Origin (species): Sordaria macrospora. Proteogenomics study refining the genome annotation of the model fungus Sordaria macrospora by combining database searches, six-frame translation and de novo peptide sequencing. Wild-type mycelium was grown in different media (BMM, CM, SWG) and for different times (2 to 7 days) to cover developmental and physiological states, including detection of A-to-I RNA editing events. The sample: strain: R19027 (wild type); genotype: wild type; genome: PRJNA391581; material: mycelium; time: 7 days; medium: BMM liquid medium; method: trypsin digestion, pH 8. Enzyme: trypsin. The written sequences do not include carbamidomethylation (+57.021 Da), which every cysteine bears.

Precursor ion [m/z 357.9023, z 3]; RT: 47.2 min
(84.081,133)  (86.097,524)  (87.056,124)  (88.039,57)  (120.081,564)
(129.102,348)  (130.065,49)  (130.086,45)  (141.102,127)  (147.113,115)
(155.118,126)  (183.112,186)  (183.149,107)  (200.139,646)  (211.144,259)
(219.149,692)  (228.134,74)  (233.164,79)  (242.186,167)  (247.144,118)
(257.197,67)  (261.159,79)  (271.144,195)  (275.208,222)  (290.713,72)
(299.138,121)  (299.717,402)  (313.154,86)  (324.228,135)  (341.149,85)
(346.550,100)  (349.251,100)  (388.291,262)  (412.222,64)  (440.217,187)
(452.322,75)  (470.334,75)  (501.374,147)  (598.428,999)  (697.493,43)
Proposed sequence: NLFVPLIKK, 99%
Mods: none; Chemical formula: C53H90N12O11; Calculated monoisotopic mass: 1070.6852 Da; Precursor error: -0.1 ppm; Matched intensity: 81%; Cleavages seen: 7 of 8; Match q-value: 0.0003; Protein: Short chain dehydrogenase (SMACR_01191, A0A8S8ZXZ9); Taxon: Sordaria macrospora; Observed mass: 1070.685 Da; Residues whose order the peaks leave open: N1-L2
Interpreted peaks: [(84.081, "imm K-NH3"), (86.097, "imm L/I"), (87.056, "a1"), (120.081, "imm F"), (129.102, "y1-H2O"), (130.086, "y1-NH3"), (147.113, "y1"), (183.149, "internal PL-CO"), (200.139, "a2"), (211.144, "internal PL"), (219.149, "internal FV-CO"), (228.134, "b2"), (233.164, "internal LF-CO"), (242.186, "internal IK"), (247.144, "internal FV"), (257.197, "y2-H2O"), (261.159, "internal LF"), (275.208, "y2"), (299.717, "y5^2"), (324.228, "internal PLI"), (349.251, "y6^2"), (388.291, "y3"), (452.322, "internal PLIK"), (501.374, "y4"), (598.428, "y5"), (697.493, "y6")]